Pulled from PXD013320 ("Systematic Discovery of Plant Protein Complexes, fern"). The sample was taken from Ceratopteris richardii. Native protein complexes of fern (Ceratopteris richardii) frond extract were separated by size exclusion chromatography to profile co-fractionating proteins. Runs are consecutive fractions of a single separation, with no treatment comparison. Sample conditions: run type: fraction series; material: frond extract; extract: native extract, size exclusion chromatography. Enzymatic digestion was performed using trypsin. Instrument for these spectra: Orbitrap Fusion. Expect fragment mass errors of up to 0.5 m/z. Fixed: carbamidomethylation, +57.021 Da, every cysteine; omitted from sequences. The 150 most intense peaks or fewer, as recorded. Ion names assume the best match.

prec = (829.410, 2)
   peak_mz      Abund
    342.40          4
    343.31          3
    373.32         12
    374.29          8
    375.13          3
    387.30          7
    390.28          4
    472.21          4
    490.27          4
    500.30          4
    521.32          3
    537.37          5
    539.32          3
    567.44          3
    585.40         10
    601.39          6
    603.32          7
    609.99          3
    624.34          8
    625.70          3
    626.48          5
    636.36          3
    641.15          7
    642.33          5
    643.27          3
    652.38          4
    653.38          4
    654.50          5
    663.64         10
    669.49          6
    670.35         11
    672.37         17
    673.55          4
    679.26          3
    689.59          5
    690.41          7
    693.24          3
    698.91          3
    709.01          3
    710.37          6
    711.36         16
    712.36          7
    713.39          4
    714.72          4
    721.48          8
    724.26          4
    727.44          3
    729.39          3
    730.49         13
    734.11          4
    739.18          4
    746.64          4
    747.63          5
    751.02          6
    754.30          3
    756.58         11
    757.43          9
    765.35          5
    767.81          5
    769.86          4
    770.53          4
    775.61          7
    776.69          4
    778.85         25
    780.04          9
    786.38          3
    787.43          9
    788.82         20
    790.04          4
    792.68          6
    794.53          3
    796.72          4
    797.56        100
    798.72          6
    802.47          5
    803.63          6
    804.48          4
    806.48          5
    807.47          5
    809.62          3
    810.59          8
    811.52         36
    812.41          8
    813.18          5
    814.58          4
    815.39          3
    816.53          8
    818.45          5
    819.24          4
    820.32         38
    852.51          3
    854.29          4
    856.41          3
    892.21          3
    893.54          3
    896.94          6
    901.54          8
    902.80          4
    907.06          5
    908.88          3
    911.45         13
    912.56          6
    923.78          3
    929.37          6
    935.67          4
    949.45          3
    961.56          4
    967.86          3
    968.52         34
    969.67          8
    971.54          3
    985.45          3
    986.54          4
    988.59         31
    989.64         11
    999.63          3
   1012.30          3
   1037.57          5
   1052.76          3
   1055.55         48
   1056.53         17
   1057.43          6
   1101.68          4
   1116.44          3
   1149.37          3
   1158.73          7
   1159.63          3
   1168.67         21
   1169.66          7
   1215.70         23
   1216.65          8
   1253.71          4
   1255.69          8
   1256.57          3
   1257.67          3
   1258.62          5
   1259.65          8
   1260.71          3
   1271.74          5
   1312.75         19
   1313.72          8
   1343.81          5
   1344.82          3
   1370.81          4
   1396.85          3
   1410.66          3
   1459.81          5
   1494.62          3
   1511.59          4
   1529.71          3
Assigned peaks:
ion	m/z
y4-NH3+	373.32
y4+	390.28
b5-H2O+	472.21
b5+	490.27
y5+	537.37
b6+	603.32
y6+	624.34
b7-H2O+	672.37
b7-H2O+ M+1	673.55
b7+	690.41
y7+	711.36
y7+ M+1	712.36
b8-H2O+	729.39
y15++	730.49
y16++	778.85
y8-NH3+	807.47
precursor-H2O++	820.32
y9+	911.45
y9+ M+1	912.56
y10+	968.52
y10+ M+1	969.67
y11-H2O+	1037.57
y11+	1055.55
y11+ M+1	1056.53
y12+	1168.67
y12+ M+1	1169.66
y13+	1255.69
y13+ M+1	1256.57
y14+	1312.75
y14+ M+1	1313.72
b15+	1410.66
y15+	1459.81
Best hit: TPM(ox)GSLSGSLSSFAATK (99%)
Chemical formula: C70H116N18O26S | Monoisotopic mass: 1656.8029 Da | Bond coverage: 13 of 16 | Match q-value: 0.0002 | Precursor neutral mass: 1656.805 Da | Stretches of unproven order: S9-L10, T16-K17